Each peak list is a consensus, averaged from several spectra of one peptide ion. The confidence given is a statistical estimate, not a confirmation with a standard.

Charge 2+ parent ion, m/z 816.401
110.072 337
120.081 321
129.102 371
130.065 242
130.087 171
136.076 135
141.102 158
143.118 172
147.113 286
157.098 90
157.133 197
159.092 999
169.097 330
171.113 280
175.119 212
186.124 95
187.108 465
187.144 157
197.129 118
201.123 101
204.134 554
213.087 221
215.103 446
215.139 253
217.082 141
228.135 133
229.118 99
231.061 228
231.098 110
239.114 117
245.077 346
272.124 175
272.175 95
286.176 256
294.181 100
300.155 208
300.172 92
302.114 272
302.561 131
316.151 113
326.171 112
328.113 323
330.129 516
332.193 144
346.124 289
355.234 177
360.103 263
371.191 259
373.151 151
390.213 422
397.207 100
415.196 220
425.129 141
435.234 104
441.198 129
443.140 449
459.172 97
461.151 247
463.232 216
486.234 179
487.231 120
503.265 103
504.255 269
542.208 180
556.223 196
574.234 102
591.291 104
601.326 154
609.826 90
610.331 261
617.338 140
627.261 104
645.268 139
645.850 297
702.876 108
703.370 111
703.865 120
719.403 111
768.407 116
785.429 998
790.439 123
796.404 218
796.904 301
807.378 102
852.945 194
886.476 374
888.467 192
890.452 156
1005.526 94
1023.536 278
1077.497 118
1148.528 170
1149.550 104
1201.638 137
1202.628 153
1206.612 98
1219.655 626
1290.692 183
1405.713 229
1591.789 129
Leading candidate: VAEAIAASFGSFADF[Deamidated]K 0.90
Modified residues: deamidation on F15 | Elemental formula: C76H110N16O24 | Calculated monoisotopic mass: 1630.7879 Da | Share of listed intensity explained: 11% | Backbone bonds with an ion: 6 of 15 | Protein: Superoxide dismutase [Fe] (sodB, P0AGD3) | Protein positions: 93-108 | Organism: Escherichia coli
Annotation: y1-H2O 129.102, imm. F 120.081, y1 147.113, b2 171.113, b4 371.191, b3 300.155, a2 143.118, y1-NH3 130.087, y11 1148.528, y10 1077.497, y11 isotope 1149.550

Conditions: Species sampled: Escherichia coli. Peptides were fragmented with HCD.